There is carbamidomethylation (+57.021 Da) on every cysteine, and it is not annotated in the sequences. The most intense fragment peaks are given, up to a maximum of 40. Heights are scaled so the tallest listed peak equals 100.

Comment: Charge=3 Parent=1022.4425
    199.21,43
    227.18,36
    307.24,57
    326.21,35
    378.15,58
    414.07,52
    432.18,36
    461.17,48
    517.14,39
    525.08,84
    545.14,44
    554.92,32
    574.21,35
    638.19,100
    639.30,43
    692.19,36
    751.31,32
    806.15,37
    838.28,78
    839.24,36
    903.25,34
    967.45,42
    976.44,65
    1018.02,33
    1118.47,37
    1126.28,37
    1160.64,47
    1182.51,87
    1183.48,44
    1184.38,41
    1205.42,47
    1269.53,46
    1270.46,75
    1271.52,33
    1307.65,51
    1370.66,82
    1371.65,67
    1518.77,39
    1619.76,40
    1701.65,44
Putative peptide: IACSLFNGGPDSCGCVTSGGTESILM[Oxidation]ACK (prob. 0.99)
Mods: oxidation on M26
Calculated monoisotopic mass: 3064.3069 Da
Error: -0.4 ppm
Intensity explained: 54%
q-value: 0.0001
Measured neutral mass: 3064.306 Da
Order not shown by the fragments: I1-S4, G8-V16, G19-T21, C28-K29
Peak annotations: y2 307.24 | y3 378.15 | y4 525.08 | y5 638.19 | y6 751.31 | y7 838.28 | y8 967.45 | y11 1182.51 | y12 1269.53 | y13 1370.66 | b4 432.18 | b5 545.14 | b6 692.19 | b7 806.15 | b24-H2O²⁺ 1205.42 | y5 13C 639.30 | y7 13C 839.24 | y11 13C 1183.48 | y13 13C 1371.65

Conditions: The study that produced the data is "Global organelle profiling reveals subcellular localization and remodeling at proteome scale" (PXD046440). The study covers Homo sapiens and Human coronavirus OC43. Digest: trypsin. Mass spectrometer: Orbitrap Fusion Lumos. Fragmentation method: HCD. Low-resolution MS/MS; allow 0.5 m/z on fragment masses.